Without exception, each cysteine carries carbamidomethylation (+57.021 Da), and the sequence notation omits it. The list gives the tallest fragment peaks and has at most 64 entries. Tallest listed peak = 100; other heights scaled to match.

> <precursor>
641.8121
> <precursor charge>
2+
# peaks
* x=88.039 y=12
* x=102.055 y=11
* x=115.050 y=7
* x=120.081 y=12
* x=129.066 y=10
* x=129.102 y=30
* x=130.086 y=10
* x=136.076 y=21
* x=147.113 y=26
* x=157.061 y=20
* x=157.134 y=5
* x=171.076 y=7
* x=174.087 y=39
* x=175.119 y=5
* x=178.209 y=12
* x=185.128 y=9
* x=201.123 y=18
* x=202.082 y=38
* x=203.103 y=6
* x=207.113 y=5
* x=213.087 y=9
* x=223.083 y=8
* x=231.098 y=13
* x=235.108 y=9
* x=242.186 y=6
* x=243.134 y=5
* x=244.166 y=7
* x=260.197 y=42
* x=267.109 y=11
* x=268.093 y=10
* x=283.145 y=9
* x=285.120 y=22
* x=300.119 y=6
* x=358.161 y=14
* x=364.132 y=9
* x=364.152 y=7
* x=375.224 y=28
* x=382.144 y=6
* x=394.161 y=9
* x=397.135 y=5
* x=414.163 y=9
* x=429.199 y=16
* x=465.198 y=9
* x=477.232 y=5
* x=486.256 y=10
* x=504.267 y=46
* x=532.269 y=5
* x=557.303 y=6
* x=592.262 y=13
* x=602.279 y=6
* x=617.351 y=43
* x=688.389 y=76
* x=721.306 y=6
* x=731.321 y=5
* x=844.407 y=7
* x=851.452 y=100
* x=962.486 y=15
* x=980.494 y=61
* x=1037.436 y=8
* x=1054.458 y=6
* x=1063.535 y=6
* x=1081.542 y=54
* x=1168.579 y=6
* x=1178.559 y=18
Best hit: NSTEYAIEN[+0.9840]LK, confident, 99%
Molecular formula: C55H87N13O22
Calculated monoisotopic mass: 1281.6089 Da
Precursor neutral mass: 1281.610 Da
Order not fixed by the main ion series: none
Ions assigned:
* 102.055 = immonium E
* 129.102 = y1-H2O
* 130.086 = y1-NH3
* 136.076 = immonium Y
* 147.113 = y1
* 157.134 = internal AI-CO
* 174.087 = a2
* 185.128 = internal AI
* 202.082 = b2
* 203.103 = internal TE-CO
* 207.113 = internal YA-CO
* 213.087 = internal TE-H2O
* 231.098 = internal TE
* 235.108 = internal YA
* 242.186 = y2-H2O
* 243.134 = internal IE
* 260.197 = y2
* 285.120 = b3-H2O
* 358.161 = internal IEN[+0.9840]
* 364.152 = internal EYA
* 375.224 = y3
* 394.161 = internal TEY
* 414.163 = b4-H2O
* 429.199 = internal AIEN[+0.9840]
* 465.198 = internal TEYA
* 477.232 = internal EYAI
* 486.256 = y4-H2O
* 504.267 = y4
* 532.269 = y9-H2O(2+)
* 617.351 = y5
* 688.389 = y6
* 851.452 = y7
* 962.486 = y8-H2O
* 980.494 = y8
* 1063.535 = y9-H2O
* 1081.542 = y9
* 1168.579 = y10

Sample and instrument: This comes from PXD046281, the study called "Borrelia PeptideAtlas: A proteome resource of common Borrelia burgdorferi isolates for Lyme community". The sample is from Borreliella burgdorferi. Recorded for this sample: run type: fraction series; strain: B31-5A4; extract: total proteome, high pH reversed-phase fractionation; fraction: fraction 7.